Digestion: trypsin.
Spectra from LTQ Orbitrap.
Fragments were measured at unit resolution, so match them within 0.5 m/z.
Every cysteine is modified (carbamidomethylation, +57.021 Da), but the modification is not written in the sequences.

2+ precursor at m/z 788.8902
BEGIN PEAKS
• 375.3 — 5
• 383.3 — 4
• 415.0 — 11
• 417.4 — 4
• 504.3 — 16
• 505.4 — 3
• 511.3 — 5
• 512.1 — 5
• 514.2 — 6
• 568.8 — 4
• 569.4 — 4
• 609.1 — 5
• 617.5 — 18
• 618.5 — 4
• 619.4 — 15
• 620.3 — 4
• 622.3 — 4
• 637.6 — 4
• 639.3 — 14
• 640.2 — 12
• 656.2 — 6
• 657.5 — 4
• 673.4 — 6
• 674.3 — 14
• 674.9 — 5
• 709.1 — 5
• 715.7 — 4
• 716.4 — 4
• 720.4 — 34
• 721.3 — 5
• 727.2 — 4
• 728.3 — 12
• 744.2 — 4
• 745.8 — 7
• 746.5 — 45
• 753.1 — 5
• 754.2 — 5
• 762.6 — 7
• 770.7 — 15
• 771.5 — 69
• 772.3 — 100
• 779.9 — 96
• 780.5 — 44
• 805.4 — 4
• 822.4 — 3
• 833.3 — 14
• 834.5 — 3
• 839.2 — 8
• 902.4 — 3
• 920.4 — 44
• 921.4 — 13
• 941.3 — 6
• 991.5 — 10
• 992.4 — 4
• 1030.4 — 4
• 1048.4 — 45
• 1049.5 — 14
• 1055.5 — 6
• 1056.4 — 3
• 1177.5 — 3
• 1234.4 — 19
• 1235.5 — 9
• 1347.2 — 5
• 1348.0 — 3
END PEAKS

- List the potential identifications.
  QTIGEGASLTDSAQAK
P(correct): 0.99

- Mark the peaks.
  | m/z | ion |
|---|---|
| 383.3 | b4-NH3 |
| 504.3 | y5 |
| 505.4 | y5 13C |
| 511.3 | b5-H2O |
| 512.1 | b5-NH3 |
| 569.4 | b6-NH3 |
| 619.4 | y6 |
| 620.3 | y6 13C |
| 639.3 | b7-H2O |
| 674.3 | y14²⁺ |
| 720.4 | y7 |
| 721.3 | y7 13C |
| 727.2 | b8-NH3 |
| 744.2 | b8 |
| 779.9 | precursor-H2O²⁺ |
| 833.3 | y8 |
| 834.5 | y8 13C |
| 902.4 | y9-H2O |
| 920.4 | y9 |
| 921.4 | y9 13C |
| 941.3 | b10-NH3 |
| 991.5 | y10 |
| 992.4 | y10 13C |
| 1048.4 | y11 |
| 1049.5 | y11 13C |
| 1055.5 | b11-H2O |
| 1177.5 | y12 |
| 1234.4 | y13 |
| 1235.5 | y13 13C |